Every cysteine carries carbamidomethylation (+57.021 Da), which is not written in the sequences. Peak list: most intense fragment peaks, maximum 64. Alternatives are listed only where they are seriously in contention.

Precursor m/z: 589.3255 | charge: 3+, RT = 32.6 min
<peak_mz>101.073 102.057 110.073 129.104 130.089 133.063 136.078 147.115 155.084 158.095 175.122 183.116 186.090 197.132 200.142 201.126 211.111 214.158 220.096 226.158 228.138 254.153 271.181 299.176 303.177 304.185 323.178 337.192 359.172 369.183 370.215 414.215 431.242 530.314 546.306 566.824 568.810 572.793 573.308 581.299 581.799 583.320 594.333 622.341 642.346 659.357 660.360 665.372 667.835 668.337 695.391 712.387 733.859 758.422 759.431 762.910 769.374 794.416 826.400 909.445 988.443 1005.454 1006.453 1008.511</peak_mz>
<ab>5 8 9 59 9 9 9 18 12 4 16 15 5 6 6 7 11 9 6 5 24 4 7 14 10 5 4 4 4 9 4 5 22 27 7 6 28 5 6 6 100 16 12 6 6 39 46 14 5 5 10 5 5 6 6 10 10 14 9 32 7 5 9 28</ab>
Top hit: QLTYQAAHHQLVASAK
Certainty: probable, 90%
PTMs: none | Formula: C78H124N24O23 | Theoretical neutral mass: 1764.9271 Da | Error: +15.6 ppm | Matched intensity: 13% | Observed mass: 1764.955 Da | Order not fixed by the main ion series: Q1-L2, Y4-Q5, A6-A15
Peaks accounted for: 101.073 is a1+ | 110.073 is imm. H | 130.089 is y1-NH3+ | 136.078 is imm. Y | 147.115 is y1+ | 201.126 is y2-NH3+ | 214.158 is a2+ | 566.824 is y11++ | 583.320 is p-H2O+++ | 622.341 is y12-NH3++ | 712.387 is y13++ | 762.910 is y14++

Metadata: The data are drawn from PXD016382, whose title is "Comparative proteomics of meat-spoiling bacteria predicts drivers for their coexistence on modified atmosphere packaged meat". Enzyme: trypsin. Spectra were recorded on Q Exactive HF-X using HCD fragmentation.